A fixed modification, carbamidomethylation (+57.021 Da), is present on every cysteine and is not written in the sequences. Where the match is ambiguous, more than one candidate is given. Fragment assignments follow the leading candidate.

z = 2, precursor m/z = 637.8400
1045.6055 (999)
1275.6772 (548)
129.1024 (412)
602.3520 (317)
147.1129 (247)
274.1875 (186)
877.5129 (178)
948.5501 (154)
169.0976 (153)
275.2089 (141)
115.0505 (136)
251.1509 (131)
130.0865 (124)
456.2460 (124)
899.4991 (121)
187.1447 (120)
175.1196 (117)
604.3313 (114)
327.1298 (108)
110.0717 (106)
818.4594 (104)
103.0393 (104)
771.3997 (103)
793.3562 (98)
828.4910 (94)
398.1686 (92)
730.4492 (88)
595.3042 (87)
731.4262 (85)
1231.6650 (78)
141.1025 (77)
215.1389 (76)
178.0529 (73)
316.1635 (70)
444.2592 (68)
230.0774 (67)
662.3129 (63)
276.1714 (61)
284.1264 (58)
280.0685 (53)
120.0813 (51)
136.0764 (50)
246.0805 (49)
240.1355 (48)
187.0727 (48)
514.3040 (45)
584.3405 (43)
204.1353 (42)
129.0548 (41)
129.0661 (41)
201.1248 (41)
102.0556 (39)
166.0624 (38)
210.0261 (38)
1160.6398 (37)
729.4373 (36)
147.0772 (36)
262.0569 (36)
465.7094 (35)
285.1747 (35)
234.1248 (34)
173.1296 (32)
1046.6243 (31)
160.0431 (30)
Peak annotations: 102.0556: imm E, 115.0505: b1, 120.0813: imm F, 129.1024: y1-H2O, 130.0865: y1-NH3, 147.1129: y1, 230.0774: b2, 275.2089: y2, 284.1264: int DPA, 316.1635: int PAF, 327.1298: b3, 398.1686: b4, 444.2592: int PAFK, 456.2460: int KPTE, 514.3040: y9-H2O(2+), 584.3405: y5-H2O, 602.3520: y5, 730.4492: y6, 877.5129: y7, 948.5501: y8, 1045.6055: y9, 1160.6398: y10
What it could be:
* [+43.0058]-ADPAFKPTEKK, 0.90
Molecular formula: C57H91N15O18
Precursor error: -0.9 ppm
Bond coverage: 8 of 10
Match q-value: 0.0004
Organism: Saccharomyces cerevisiae
Precursor neutral mass: 1273.665 Da
Residues the ladder does not order: P7-E9

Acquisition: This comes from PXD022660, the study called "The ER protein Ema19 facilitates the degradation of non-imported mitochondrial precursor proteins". The study covers Chlamydomonas reinhardtii and Saccharomyces cerevisiae. Recorded for this sample: material: cell lysate; medium: full medium with 2% glucose; extract: GFP-Trap co-immunoprecipitation, on-bead tryptic digest. Proteins were cut into peptides with trypsin. The mass spectrometer used for acquisition was Q Exactive HF. Peaks come from MaxQuant's processed lists, in which most multiply charged fragments are given as 1+.